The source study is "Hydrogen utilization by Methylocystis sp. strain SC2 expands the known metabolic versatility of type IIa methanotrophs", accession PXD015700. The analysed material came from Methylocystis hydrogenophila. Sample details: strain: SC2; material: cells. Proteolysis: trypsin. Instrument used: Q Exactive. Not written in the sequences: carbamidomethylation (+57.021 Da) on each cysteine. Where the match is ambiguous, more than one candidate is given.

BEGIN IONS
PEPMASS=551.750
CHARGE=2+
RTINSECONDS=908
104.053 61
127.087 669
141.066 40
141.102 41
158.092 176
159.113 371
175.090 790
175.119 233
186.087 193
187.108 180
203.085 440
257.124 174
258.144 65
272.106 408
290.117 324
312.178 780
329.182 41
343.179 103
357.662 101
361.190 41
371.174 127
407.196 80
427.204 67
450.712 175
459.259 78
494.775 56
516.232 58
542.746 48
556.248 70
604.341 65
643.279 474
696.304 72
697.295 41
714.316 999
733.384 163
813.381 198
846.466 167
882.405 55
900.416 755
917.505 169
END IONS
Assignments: immonium M (104.053) | y1-NH3 (158.092) | internal SV-CO (159.113) | a2 (175.090) | y1 (175.119) | internal SV (187.108) | b2 (203.085) | internal SVA (258.144) | b3-H2O (272.106) | b3 (290.117) | y2 (312.178) | y6 2+ (357.662) | b4-H2O (371.174) | y7 2+ (407.196) | y3 (427.204) | y8 2+ (450.712) | y9 2+ (516.232) | precursor-H2O 2+ (542.746) | y4 (556.248) | y5 (643.279) | y6-H2O (696.304) | y6-NH3 (697.295) | y6 (714.316) | y7 (813.381) | y8-H2O (882.405) | y8 (900.416)
What it could be:
* AMSVASEDHR, 99%
Molecular formula: C43H71N15O17S
Calculated monoisotopic mass: 1101.4873 Da
Matched intensity: 78%
Cleavages seen: 9 of 9
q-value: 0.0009
Observed mass: 1101.485 Da
Order not shown by the fragments: none
Likely co-fragmented peptide: NAALEETAKR [z=2] - b2 (186.087) | b3 (257.124) | y5 (604.341) | y6 (733.384) | y7 (846.466) | y8 (917.505)